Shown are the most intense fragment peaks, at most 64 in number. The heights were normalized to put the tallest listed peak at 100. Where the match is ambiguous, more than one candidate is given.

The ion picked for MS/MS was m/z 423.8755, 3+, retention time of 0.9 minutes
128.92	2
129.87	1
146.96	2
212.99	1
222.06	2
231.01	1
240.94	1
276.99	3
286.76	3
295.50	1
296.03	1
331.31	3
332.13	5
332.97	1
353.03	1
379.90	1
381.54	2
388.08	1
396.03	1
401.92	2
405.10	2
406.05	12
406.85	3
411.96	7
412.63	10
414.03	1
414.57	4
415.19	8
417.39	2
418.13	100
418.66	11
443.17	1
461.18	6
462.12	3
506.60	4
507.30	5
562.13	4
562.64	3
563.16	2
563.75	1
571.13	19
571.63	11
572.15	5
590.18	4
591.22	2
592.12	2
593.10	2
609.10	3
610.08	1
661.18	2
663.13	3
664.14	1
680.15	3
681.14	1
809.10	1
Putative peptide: EAFLEFDKDR
Confidence in the match: 75%
Observed mass: 1268.605 Da
Fragment ions: 418.13 is y3; 571.13 is y9++; 461.18 is b4; 590.18 is b5; 680.15 is y5; 405.10 is y6++; 681.14 is y5 iso1

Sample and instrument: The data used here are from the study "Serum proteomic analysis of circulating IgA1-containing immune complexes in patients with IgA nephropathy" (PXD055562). Sample: Homo sapiens. Proteins were cut into peptides with trypsin. Instrument used: LTQ Orbitrap Velos. Fragment masses are of low resolution, good to about 0.5 m/z.